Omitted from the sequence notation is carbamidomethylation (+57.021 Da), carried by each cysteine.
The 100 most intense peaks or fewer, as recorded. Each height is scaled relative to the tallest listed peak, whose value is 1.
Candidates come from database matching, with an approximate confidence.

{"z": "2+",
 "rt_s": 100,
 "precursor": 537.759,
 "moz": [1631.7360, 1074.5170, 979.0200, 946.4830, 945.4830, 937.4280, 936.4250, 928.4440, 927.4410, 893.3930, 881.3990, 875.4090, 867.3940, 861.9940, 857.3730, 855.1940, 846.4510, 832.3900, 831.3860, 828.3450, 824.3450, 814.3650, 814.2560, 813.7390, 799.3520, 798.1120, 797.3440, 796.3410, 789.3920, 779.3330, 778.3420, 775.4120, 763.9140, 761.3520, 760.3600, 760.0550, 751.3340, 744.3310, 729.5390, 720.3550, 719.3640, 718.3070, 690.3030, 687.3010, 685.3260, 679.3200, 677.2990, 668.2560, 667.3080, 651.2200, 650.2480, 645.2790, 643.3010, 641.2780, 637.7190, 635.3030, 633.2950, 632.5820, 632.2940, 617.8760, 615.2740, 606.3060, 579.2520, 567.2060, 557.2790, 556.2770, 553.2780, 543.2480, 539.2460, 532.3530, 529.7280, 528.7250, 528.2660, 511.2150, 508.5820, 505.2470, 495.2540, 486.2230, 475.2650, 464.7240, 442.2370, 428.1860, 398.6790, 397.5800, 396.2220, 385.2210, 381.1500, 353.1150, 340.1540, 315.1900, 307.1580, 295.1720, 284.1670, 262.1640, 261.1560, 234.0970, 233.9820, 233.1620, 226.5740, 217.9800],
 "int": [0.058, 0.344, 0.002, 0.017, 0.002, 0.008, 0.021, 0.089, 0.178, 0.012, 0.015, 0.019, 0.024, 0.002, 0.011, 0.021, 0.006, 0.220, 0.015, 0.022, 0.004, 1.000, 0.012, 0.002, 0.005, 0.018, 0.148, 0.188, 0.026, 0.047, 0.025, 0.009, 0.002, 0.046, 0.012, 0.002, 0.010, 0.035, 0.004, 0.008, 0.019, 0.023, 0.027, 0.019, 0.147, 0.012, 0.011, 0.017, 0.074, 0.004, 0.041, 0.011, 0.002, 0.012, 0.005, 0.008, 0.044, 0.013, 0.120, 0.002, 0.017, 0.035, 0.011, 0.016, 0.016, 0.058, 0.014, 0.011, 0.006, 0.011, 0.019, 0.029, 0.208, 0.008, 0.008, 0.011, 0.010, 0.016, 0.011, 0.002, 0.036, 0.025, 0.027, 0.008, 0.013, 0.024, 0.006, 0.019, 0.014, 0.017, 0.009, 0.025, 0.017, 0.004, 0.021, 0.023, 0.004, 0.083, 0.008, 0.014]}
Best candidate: FIEENGTHK
Confidence in the match: 0.99
Runners-up: none close
PTMs: none | Elemental formula: C47H71N13O16 | Matched intensity: 59% | Bond coverage: 7 of 8 | Species: Periconia digitata | Neutral mass: 1073.503 Da | Stretches of unproven order: H8-K9
Fragment ions: 284.1670 y2 | 385.2210 y3 | 442.2370 y4 | 556.2770 y5 | 685.3260 y6 | 814.3650 y7 | 927.4410 y8 | 261.1560 b2 | 690.3030 b6 | 667.3080 y6-H2O | 796.3410 y7-H2O | 398.6790 y7-H2O++ | 615.2740 b5-H2O | 233.1620 a2 | 1074.5170 precursor | 557.2790 y5 13C | 797.3440 y7-H2O 13C | 928.4440 y8 13C

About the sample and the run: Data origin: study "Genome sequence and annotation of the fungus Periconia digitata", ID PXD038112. Sample: Periconia digitata. The protease here was trypsin. Acquisition instrument: timsTOF Pro.